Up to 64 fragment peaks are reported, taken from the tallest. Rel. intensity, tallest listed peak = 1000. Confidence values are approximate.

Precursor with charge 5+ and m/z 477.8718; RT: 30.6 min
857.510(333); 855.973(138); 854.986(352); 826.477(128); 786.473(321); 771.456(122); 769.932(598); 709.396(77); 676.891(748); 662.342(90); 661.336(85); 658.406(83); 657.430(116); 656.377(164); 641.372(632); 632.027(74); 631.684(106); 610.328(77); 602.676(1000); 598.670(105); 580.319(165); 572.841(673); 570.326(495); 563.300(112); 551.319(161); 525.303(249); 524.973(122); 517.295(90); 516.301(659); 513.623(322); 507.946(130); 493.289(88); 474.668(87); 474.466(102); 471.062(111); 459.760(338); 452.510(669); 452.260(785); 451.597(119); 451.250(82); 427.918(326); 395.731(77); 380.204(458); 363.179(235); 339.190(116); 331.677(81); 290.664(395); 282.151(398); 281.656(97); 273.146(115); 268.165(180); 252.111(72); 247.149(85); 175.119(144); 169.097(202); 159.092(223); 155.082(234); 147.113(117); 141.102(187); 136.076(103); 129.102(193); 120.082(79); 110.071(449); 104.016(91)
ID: KNHLSPGLWAHLIQLSGTTRR
How sure: 99%
Mods: none
Monoisotopic mass: 2384.3189 Da
Mass error: +1.5 ppm
Share of listed intensity explained: 67%
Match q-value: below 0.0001
From protein: Uncharacterized protein (Amuc_1704, B2UMG6)
Location: 323-343
Protein's organism: Akkermansia muciniphila
Observed mass: 2384.323 Da
Order taken from the database: K1-H3, S16-R20
Matched peaks:
857.510(333) none; 855.973(138) none; 854.986(352) b15^2; 826.477(128) y14^2; 786.473(321) none; 771.456(122) none; 769.932(598) y13^2; 709.396(77) none; 676.891(748) y12^2; 662.342(90) internal-PGLWAH; 661.336(85) none; 658.406(83) none; 657.430(116) none; 656.377(164) none; 641.372(632) y11^2; 632.027(74) none; 631.684(106) y17^3; 610.328(77) none; 602.676(1000) y16^3; 598.670(105) none; 580.319(165) b5; 572.841(673) y10^2; 570.326(495) b15^3; 563.300(112) none; 551.319(161) y14^3; 525.303(249) none; 524.973(122) none; 517.295(90) none; 516.301(659) y9^2; 513.623(322) y13^3; 507.946(130) none; 493.289(88) b4; 474.668(87) parent-NH3^5 13C; 474.466(102) parent-NH3^5; 471.062(111) none; 459.760(338) y8^2; 452.510(669) none; 452.260(785) none; 451.597(119) y12^3; 451.250(82) y8-NH3^2; 427.918(326) y11^3; 395.731(77) y7^2; 380.204(458) b3; 363.179(235) b3-NH3; 339.190(116) b6^2; 331.677(81) none; 290.664(395) b5^2; 282.151(398) b5-NH3^2; 281.656(97) b5-H2O^2; 273.146(115) none; 268.165(180) internal-PGL; 252.111(72) internal-NH; 247.149(85) b4^2; 175.119(144) y1; 169.097(202) none; 159.092(223) imm W; 155.082(234) internal-PG; 147.113(117) none; 141.102(187) none; 136.076(103) none; 129.102(193) none; 120.082(79) none; 110.071(449) imm H; 104.016(91) none

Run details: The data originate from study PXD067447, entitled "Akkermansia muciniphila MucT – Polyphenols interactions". Taxon: Akkermansia muciniphila ATCC BAA-835. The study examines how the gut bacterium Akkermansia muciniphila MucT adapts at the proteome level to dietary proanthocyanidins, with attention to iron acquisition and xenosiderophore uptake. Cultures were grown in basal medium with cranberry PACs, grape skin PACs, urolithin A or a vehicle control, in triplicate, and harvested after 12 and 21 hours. The sample: strain: MucT (ATCC BAA-835); material: cells; medium: basal medium; treatment: vehicle control; time: 21 h. The digestion used trypsin. How were the spectra acquired? On Orbitrap Exploris 480, using HCD.